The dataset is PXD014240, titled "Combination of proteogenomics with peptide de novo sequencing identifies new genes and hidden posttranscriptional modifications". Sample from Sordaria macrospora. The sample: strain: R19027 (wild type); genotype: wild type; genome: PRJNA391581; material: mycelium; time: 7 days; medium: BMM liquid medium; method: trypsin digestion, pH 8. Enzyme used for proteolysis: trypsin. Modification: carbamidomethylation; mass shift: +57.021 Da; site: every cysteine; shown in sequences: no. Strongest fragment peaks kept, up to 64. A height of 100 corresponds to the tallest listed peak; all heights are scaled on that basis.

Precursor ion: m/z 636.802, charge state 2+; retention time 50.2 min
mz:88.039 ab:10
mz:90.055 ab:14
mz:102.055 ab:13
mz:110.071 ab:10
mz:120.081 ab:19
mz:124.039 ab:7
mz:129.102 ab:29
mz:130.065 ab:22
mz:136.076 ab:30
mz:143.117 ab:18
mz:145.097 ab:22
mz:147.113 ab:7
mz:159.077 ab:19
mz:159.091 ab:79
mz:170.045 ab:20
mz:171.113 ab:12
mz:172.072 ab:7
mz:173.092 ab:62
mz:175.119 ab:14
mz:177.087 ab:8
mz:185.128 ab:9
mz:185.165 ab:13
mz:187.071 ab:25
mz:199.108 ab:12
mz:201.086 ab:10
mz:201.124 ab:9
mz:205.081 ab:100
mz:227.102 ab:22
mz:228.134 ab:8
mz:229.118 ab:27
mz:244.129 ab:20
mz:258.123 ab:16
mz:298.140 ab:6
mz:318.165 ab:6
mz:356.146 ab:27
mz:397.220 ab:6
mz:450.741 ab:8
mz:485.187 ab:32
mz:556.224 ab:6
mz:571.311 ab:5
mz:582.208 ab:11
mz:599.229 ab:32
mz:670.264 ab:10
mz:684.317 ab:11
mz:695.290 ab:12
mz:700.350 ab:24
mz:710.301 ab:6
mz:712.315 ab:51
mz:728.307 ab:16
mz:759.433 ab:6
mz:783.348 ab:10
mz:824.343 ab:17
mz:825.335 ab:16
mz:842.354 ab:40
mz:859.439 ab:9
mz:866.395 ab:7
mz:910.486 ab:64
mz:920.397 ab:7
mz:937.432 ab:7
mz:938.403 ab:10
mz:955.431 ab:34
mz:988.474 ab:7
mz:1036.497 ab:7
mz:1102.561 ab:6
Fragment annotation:
m/z 90.055: y1+
m/z 205.081: y2+
m/z 318.165: y3+
m/z 173.092: b2+
m/z 244.129: b3+
m/z 728.307: b7+
m/z 842.354: b8+
m/z 955.431: b9+
m/z 187.071: y2-H2O+
m/z 710.301: b7-H2O+
m/z 824.343: b8-H2O+
m/z 825.335: b8-NH3+
m/z 937.432: b9-H2O+
m/z 938.403: b9-NH3+
m/z 145.097: a2+
m/z 298.140: internal-APE
m/z 356.146: internal-PEE
m/z 485.187: internal-PEEE
m/z 599.229: internal-PEEEN
m/z 712.315: internal-PEEENL
m/z 88.039: imm D
m/z 102.055: imm E
Match: TAAPEEENLIDA, almost certain
PTMs: none | Formula: C53H85N13O23 | Calculated mass: 1271.5881 Da | Explained intensity: 47% | Bonds covered: 7 of 11 | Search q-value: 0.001 | Taxon: Sordaria macrospora | Residues the ladder does not order: T1-A2, P4-E7